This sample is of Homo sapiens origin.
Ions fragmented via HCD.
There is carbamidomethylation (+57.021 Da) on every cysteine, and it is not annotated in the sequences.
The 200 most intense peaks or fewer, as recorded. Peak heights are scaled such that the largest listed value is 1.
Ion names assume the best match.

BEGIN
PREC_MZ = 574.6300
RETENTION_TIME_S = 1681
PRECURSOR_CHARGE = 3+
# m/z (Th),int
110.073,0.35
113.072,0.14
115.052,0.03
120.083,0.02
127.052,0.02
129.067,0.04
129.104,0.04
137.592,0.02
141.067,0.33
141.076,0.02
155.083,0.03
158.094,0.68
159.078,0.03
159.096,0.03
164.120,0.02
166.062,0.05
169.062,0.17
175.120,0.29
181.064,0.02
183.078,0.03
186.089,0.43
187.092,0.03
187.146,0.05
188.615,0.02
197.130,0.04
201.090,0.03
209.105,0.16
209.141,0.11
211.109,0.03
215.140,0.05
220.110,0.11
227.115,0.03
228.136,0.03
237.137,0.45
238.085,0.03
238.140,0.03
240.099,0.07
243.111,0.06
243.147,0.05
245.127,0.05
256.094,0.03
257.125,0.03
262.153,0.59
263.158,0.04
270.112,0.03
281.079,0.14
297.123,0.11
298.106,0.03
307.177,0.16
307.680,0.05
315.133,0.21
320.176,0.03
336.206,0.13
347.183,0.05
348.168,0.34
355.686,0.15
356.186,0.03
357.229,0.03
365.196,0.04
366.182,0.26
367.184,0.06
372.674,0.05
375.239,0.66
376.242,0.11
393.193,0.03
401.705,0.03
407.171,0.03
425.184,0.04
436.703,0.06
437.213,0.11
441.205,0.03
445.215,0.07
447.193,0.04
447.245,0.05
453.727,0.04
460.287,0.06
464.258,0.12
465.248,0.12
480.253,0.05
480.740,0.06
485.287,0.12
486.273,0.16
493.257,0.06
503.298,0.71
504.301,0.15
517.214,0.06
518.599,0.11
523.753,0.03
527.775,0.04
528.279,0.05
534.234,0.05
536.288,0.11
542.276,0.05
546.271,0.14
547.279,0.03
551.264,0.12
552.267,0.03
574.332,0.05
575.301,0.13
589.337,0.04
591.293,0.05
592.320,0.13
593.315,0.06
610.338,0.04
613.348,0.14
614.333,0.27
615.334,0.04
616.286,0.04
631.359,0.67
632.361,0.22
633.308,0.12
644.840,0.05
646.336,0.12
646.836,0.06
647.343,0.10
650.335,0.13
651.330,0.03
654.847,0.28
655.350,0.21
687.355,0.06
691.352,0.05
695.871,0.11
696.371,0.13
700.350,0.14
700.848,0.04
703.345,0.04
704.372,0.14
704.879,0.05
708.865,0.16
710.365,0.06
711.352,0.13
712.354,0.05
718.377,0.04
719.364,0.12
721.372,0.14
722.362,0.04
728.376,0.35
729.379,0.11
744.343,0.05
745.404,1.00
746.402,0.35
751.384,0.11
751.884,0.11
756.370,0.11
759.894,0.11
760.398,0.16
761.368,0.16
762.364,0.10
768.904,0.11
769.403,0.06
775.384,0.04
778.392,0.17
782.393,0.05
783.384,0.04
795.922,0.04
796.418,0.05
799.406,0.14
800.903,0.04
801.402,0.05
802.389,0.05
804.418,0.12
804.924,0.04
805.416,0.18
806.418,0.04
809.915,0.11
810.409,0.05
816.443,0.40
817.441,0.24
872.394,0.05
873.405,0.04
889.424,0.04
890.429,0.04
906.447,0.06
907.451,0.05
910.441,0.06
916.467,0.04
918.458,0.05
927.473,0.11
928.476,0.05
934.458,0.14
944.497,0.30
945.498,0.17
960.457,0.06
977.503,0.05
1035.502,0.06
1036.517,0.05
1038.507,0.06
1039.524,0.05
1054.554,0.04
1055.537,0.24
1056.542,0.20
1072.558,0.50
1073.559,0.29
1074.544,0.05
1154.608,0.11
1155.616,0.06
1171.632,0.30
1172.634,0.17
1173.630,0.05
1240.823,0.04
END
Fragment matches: 175.120 y1 +R, 262.153 y2 +S, 375.239 y3 +L, 503.298 y4 +Q, 631.359 y5 +Q, 745.404 y6 +N, 816.443 y7 +A, 944.497 y8 +Q, 1072.558 y9 +Q, 1171.632 y10 +V, 654.847 y11 2+ +H, 768.904 y13 2+ +EV, 804.418 y14 2+ +A, 186.089 b2 +NA, 315.133 b3 +E, 551.264 b5 +VH, 650.335 b6 +V, 778.392 b7 +Q, 906.447 b8 +Q, 453.727 b8 2+, 546.271 b10 2+ +AN, 245.127 y2-NH3, 357.229 y3-H2O, 485.287 y4-H2O, 486.273 y4-NH3, 243.147 y4-H2O 2+, 613.348 y5-H2O, 614.333 y5-NH3, 307.177 y5-H2O 2+, 728.376 y6-NH3, 799.406 y7-NH3, 927.473 y8-NH3, 1054.554 y9-H2O, 1055.537 y9-NH3, 527.775 y9-H2O 2+, 1154.608 y10-NH3, 646.336 y11-NH3 2+, 695.871 y12-NH3 2+, 759.894 y13-H2O 2+, 760.398 y13-NH3 2+, 169.062 b2-NH3, 297.123 b3-H2O, 298.106 b3-NH3, 534.234 b5-NH3, 633.308 b6-NH3, 761.368 b7-NH3, 889.424 b8-NH3, 445.215 b8-NH3 2+, 960.457 b9-NH3, 480.740 b9-NH3 2+, 722.362 b13-NH3 2+, 158.094 a2, 183.078 int(AE-H2O), 201.090 int(AE), 209.141 int(VH-CO), 228.136 int(VQ), 237.137 int(VH), 243.111 int(NQ), 257.125 int(QQ), 336.206 int(VHV), 348.168 int(EVH-H2O), 365.196 int(HVQ), 366.182 int(EVH), 465.248 int(EVHV), 493.257 int(HVQQ), 110.073 Imm-H, 159.096 a2 M+1, 187.092 b2 M+1, 238.140 int(VH) M+1, 263.158 y2 M+1, 307.680 y5-H2O 2+ M+1, 367.184 int(EVH) M+1, 376.242 y3 M+1, 504.301 y4 M+1, 528.279 y9-H2O 2+ M+1, 552.267 b5 M+1, 615.334 y5-NH3 M+1, 632.361 y5 M+1, 646.836 y11-NH3 2+ M+1, 655.350 y11 2+ M+1, 696.371 y12-NH3 2+ M+1, 729.379 y6-NH3 M+1, 746.402 y6 M+1, 762.364 b7-NH3 M+1, 769.403 y13 2+ M+1, 804.924 y14 2+ M+1, 817.441 y7 M+1, 890.429 b8-NH3 M+1, 907.451 b8 M+1, 928.476 y8-NH3 M+1, 945.498 y8 M+1, 1056.542 y9-NH3 M+1, 1073.559 y9 M+1, 1155.616 y10-NH3 M+1, 1172.634 y10 M+1, 1173.630 y10 M+2
Candidates:
#1 NAEVHVQQANQQLSR, high, 99%
Monoisotopic mass: 1720.8605 Da
Explained intensity: 71%
Protein: Syntaxin-7 (STX7, O15400)
Organism: Homo sapiens